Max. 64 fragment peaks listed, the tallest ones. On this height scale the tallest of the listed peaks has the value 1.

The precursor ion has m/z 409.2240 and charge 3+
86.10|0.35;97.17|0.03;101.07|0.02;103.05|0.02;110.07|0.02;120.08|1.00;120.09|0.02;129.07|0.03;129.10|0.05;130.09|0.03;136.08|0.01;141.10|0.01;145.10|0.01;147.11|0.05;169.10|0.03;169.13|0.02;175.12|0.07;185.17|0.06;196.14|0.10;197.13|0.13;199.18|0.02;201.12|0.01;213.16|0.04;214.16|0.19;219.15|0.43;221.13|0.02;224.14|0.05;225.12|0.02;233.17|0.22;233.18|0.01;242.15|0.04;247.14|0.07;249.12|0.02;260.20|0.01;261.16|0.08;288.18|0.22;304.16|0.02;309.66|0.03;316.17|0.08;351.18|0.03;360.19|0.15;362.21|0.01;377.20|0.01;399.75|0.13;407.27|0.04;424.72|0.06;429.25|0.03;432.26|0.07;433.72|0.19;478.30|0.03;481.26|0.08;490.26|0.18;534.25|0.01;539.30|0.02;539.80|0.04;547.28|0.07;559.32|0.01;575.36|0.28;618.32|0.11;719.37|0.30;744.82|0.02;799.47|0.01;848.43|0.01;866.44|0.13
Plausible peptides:
- FVLFTADKER (prob. 99%)
Modifications: none | Calculated monoisotopic mass: 1224.6503 Da | Share of listed intensity explained: 68% | Bonds covered: 9 of 9 | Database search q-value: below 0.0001 | Stretches of unproven order: none
Ion assignments:
86.10|0.35 <imm. L/I>;97.17|0.03 <?>;101.07|0.02 <?>;103.05|0.02 <?>;110.07|0.02 <?>;120.08|1.00 <imm. F>;120.09|0.02 <?>;129.07|0.03 <?>;129.10|0.05 <?>;130.09|0.03 <?>;136.08|0.01 <?>;141.10|0.01 <?>;145.10|0.01 <?>;147.11|0.05 <?>;169.10|0.03 <?>;169.13|0.02 <?>;175.12|0.07 <y1>;185.17|0.06 <int VL-CO>;196.14|0.10 <?>;197.13|0.13 <?>;199.18|0.02 <?>;201.12|0.01 <?>;213.16|0.04 <int VL>;214.16|0.19 <?>;219.15|0.43 <a2>;221.13|0.02 <int FT-CO>;224.14|0.05 <?>;225.12|0.02 <?>;233.17|0.22 <int LF-CO>;233.18|0.01 <?>;242.15|0.04 <?>;247.14|0.07 <b2>;249.12|0.02 <int FT>;260.20|0.01 <?>;261.16|0.08 <int LF>;288.18|0.22 <?>;304.16|0.02 <y2>;309.66|0.03 <y5++>;316.17|0.08 <?>;351.18|0.03 <y6-H2O++>;360.19|0.15 <y6++>;362.21|0.01 <int LFT>;377.20|0.01 <?>;399.75|0.13 <?>;407.27|0.04 <?>;424.72|0.06 <y7-H2O++>;429.25|0.03 <?>;432.26|0.07 <y3>;433.72|0.19 <y7++>;478.30|0.03 <?>;481.26|0.08 <y8-H2O++>;490.26|0.18 <y8++>;534.25|0.01 <?>;539.30|0.02 <?>;539.80|0.04 <y9++>;547.28|0.07 <y4>;559.32|0.01 <?>;575.36|0.28 <?>;618.32|0.11 <y5>;719.37|0.30 <y6>;744.82|0.02 <?>;799.47|0.01 <?>;848.43|0.01 <y7-H2O>;866.44|0.13 <y7>

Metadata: Species: Drosophila melanogaster. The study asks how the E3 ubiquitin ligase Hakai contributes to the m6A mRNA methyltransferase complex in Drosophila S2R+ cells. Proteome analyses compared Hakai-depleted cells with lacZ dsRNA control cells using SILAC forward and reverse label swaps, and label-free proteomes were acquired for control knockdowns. Conditions of this sample: strain: S2R+; material: cells; genotype: control knockdown (lacZ dsRNA). Proteins were cut into peptides with trypsin. Instrument: Q Exactive Plus; fragmentation: HCD.